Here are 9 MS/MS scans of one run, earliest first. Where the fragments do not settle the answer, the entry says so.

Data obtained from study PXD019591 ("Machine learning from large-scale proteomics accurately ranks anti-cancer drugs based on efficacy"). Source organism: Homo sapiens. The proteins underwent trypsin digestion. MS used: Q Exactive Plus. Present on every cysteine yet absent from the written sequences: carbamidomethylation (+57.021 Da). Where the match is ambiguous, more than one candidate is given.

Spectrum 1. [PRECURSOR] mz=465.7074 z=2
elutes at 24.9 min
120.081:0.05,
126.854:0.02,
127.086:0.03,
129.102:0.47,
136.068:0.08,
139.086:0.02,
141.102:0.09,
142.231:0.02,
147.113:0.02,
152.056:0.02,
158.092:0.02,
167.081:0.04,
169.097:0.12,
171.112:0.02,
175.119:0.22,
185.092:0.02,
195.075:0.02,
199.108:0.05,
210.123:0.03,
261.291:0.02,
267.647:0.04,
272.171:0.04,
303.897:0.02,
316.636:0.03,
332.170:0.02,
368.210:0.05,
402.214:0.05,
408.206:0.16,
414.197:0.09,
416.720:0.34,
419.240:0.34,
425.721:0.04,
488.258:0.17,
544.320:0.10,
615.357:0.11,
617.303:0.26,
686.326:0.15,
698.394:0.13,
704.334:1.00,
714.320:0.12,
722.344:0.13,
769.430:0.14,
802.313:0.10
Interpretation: KSES[Phospho]PFR
Match probability: 90%
Modifications: phosphorylation on S4; Matched intensity: 53%; From protein: Histone-lysine N-methyltransferase SETD2 (SETD2, Q9BYW2)
Annotation:
704.334: y6-H3PO4
416.720: prec-H3PO4(2+)
419.240: y3
617.303: y5-H3PO4
175.119: y1
488.258: y4-H3PO4
802.313: y6
414.197: b4-H3PO4
402.214: y3-NH3
120.081: F immonium
199.108: b2-NH3
158.092: y1-NH3

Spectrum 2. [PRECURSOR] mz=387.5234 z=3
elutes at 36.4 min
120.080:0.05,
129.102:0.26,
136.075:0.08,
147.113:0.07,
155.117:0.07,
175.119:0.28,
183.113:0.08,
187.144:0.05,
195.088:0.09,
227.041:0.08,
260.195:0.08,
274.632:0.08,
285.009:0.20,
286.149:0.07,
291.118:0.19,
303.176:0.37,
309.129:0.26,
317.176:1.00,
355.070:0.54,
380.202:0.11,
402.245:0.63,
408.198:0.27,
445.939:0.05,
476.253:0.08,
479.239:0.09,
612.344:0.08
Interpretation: HGNVAS[Phospho]LVQR
Match probability: 99%
Modifications: phosphorylation on S6; Matched intensity: 47%; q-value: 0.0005; From protein: CD2-associated protein (CD2AP, Q9Y5K6)
Annotation:
402.245: y3
303.176: y2
175.119: y1
408.198: b4
309.129: b3
291.118: b3-H2O
380.202: a4
195.088: b2
479.239: b5
274.632: b6-H3PO4(2+)
286.149: y2-NH3

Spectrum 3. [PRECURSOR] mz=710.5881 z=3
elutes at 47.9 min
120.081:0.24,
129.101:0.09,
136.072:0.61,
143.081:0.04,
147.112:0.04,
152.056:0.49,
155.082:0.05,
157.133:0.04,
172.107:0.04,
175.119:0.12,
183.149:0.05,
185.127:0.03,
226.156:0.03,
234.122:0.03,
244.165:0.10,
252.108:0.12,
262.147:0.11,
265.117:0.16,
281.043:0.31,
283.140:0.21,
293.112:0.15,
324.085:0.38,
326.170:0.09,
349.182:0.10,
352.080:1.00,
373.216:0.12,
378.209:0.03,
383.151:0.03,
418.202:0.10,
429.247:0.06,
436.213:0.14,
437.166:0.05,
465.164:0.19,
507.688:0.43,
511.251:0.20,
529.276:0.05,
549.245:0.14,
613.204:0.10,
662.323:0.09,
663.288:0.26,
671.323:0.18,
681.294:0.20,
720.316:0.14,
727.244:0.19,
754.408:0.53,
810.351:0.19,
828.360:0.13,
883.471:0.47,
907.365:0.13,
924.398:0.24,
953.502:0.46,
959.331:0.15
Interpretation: GGHMDDGGYSMNFNMS[Phospho]SSR
Match probability: 70%
Next best: GGHMDDGGYS[Phospho]MNFNMSSSR (25%)
Same sequence; the site is what is uncertain.
Annotation (first sequence):
663.288: y6-H3PO4
120.081: F immonium
924.398: y8-H3PO4
727.244: b8
810.351: y7-H3PO4
959.331: b10-H2O
549.245: y5-H3PO4
252.108: b3
175.119: y1
262.147: y2
349.182: y3
418.202: y4-H3PO4
613.204: b6
383.151: b4

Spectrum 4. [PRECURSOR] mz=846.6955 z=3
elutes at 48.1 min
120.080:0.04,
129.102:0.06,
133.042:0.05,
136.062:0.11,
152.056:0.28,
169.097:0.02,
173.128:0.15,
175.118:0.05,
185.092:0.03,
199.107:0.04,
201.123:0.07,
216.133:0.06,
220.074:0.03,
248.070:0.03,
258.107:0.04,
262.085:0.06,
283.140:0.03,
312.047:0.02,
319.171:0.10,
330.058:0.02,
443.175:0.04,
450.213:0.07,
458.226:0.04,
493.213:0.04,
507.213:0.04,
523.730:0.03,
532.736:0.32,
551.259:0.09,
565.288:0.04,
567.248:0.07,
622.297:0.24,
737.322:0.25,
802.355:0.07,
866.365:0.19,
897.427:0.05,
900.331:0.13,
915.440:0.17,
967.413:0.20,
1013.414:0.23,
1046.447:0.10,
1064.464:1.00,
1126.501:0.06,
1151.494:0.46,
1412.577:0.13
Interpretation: SLSKS[Phospho]DSDLLTCSPTEDATMGSR
Match probability: 45%
Next best: SLS[Phospho]KSDSDLLTCSPTEDATMGSR (30%); SLSKSDS[Phospho]DLLTCSPTEDATMGSR (20%)
Same sequence; the site is what is uncertain.
From protein: Ankyrin repeat and SAM domain-containing protein 1A (ANKS1A, Q92625)
Annotation (first sequence):
1064.464: y10
1151.494: y11
532.736: y10(2+)
737.322: y7
622.297: y6
1013.414: b9
967.413: y9
866.365: y8
915.440: b9-H3PO4
173.128: a2
900.331: b8
1412.577: y13
1046.447: y10-H2O
319.171: y3
551.259: y5
201.123: b2
567.248: y11-H2O(2+)
450.213: y4
802.355: b8-H3PO4
1126.501: b10
216.133: int(SK)
262.085: int(TC)
133.042: C(cam) immonium
175.118: y1
458.226: b9-H3PO4(2+)
443.175: int(PTED)
565.288: b11-H3PO4(2+)
199.107: int(PT)
507.213: b9(2+)
248.070: int(CS)
220.074: int(CS-CO)
523.730: y10-H2O(2+)
185.092: int(SP)

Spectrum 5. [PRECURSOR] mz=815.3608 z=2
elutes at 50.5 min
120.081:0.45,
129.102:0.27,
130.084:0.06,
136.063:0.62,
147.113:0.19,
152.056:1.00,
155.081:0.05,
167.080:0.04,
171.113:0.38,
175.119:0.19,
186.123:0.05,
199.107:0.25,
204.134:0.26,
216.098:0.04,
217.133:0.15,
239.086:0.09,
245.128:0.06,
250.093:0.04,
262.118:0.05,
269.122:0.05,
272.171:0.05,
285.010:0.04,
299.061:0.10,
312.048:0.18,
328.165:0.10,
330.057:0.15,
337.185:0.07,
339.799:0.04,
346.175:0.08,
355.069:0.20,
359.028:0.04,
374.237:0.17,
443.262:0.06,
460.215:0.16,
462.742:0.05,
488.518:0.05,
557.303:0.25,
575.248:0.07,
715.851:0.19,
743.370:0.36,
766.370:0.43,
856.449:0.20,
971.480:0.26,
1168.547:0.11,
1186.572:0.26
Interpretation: TPFNTDLGENS[Phospho]GIGK
Match probability: 99%
Modifications: phosphorylation on S11; Matched intensity: 60%; From protein: Mis18-binding protein 1 (MIS18BP1, Q6P0N0)
Annotation:
120.081: F immonium
766.370: prec-H3PO4(2+)
171.113: a2
743.370: y8-H3PO4
129.102: y1-H2O
1186.572: y12-H3PO4
204.134: y2
971.480: y10-H3PO4
557.303: y6-H3PO4
199.107: b2
856.449: y9-H3PO4
715.851: y14-H3PO4(2+)
147.113: y1
374.237: y4
460.215: b4
217.133: int(PF-CO)
328.165: b3-H2O
346.175: b3
575.248: int(PFNTD)
245.128: int(PF)
443.262: y5-H3PO4
130.084: y1-NH3
262.118: int(FN)
186.123: y2-H2O
216.098: int(NT)

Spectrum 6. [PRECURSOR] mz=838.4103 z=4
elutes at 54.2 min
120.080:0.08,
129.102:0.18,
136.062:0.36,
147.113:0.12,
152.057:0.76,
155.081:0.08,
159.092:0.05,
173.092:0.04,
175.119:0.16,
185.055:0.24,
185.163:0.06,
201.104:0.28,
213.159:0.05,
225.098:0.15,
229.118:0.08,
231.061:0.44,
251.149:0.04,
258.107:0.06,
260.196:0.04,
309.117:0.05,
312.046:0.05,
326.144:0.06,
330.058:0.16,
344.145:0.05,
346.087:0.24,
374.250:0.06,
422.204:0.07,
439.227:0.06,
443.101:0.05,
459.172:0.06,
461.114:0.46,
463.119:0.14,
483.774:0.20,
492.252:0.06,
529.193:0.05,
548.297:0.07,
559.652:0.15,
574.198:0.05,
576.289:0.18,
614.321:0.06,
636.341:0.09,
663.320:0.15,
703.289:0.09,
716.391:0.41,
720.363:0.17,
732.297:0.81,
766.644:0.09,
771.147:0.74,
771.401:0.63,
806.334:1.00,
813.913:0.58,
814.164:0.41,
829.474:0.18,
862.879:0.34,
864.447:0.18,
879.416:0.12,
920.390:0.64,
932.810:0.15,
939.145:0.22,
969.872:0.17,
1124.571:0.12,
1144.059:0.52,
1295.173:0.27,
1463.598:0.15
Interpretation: GNPGLHSPMLDLDNDTRPSVLGHLSQTAS[Phospho]LK
Match probability: 45%
Next best: GNPGLHSPMLDLDNDTRPSVLGHLSQT[Phospho]ASLK (25%); GNPGLHSPMLDLDNDTRPSVLGHLS[Phospho]QTASLK (20%)
Same sequence; the site is what is uncertain.
From protein: Exocyst complex component 2 (EXOC2, Q96KP1)
Annotation (first sequence):
813.913: prec-H3PO4(4+)
1144.059: b22(2+)
716.391: y7-H3PO4
814.164: prec-H3PO4(4+)+i
483.774: y9-H3PO4(2+)
576.289: b6
129.102: y1-H2O
829.474: y8-H3PO4
663.320: b7
147.113: y1
422.204: b5-NH3
548.297: a6
326.144: b4
439.227: b5
309.117: b4-NH3
260.196: y2

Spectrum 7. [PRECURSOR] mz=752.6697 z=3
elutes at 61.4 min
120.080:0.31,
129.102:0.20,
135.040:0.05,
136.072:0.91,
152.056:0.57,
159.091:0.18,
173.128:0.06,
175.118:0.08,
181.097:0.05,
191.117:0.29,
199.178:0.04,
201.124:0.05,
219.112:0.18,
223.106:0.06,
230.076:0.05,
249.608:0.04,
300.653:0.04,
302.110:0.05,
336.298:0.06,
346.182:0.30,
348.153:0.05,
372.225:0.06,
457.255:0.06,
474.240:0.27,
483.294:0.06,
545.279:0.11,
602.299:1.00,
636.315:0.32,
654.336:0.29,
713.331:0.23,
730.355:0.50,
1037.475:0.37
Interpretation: AFEDWLNDDLGSYQGAQGNR
Match probability: 90%
Modifications: none; Matched intensity: 58%; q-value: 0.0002; From protein: ADP-ribosylation factor GTPase-activating protein 1 (ARFGAP1, Q8N6T3)
Annotation:
602.299: y6
730.355: y7
1037.475: y10
120.080: F immonium
346.182: y3
191.117: a2
474.240: y4
713.331: y7-NH3
219.112: b2
159.091: W immonium
545.279: y5
175.118: y1
348.153: b3
302.110: int(DW)
230.076: int(ND)

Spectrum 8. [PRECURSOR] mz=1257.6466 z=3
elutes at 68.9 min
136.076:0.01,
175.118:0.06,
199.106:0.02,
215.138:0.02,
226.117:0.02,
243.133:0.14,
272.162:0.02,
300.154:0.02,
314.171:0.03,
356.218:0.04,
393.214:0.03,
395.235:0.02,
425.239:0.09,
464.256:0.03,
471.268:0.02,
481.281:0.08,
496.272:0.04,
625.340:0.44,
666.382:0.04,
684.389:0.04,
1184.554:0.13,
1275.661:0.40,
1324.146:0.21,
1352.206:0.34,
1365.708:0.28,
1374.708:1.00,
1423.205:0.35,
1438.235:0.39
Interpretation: LELASLGLGAPTPPSGLSQGPTSWLRPPPTS[Phospho]PGPQAR
Match probability: 80%
Next best: LELASLGLGAPTPPSGLSQGPTSWLRPPPT[Phospho]SPGPQAR (5%)
Same sequence; the site is what is uncertain.
From protein: TSC22 domain family protein 4 (TSC22D4, Q9Y3Q8)
Annotation (first sequence):
1374.708: y27-H3PO4(2+)
625.340: y6
1275.661: y25-H3PO4(2+)
243.133: b2
1184.554: y11
175.118: y1
684.389: b7
496.272: b5-H2O
356.218: b3
666.382: b7-H2O
393.214: int(PTPP)
314.171: int(ELA)
471.268: y4
226.117: int(PQ)
215.138: a2
272.162: int(LAS)
199.106: int(PT)

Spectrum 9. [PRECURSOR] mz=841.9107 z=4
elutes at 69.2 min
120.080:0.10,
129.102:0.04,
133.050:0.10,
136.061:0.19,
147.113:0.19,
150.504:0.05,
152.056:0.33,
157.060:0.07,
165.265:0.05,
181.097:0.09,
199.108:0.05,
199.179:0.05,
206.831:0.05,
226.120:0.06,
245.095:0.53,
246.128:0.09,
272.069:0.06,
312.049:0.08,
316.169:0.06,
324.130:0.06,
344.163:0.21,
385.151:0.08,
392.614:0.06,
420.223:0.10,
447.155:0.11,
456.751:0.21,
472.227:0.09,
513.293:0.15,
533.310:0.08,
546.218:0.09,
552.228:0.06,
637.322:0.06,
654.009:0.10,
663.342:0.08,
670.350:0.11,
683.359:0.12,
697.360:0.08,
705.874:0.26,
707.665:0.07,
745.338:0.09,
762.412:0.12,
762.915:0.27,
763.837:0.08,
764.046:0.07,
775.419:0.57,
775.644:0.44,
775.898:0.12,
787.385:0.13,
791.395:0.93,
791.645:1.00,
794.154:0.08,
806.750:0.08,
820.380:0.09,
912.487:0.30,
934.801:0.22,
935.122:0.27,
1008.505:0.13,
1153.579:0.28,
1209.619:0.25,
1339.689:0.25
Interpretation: SDPM[Oxidation]VQCIIEESGEHIIAGAGELHLEICLK
Match probability: 90%
Modifications: oxidation on M4; Matched intensity: 47%; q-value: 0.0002; From protein: Elongation factor 2 (EEF2, P13639)
Annotation:
791.645: y28(4+)+i
791.395: y28(4+)
912.487: y7
705.874: y13(2+)
1209.619: y22(2+)
1339.689: y12
456.751: y7(2+)
344.163: int(PM[Oxidation]V)
147.113: y1
513.293: y8(2+)
762.412: y14(2+)
670.350: y12(2+)
447.155: b4
420.223: y3
654.009: y18(3+)
546.218: b5
745.338: int(PM[Oxidation]VQCI)
806.750: y22(3+)
533.310: y4
697.360: y13-NH3(2+)
324.130: int(GEH)
129.102: y1-H2O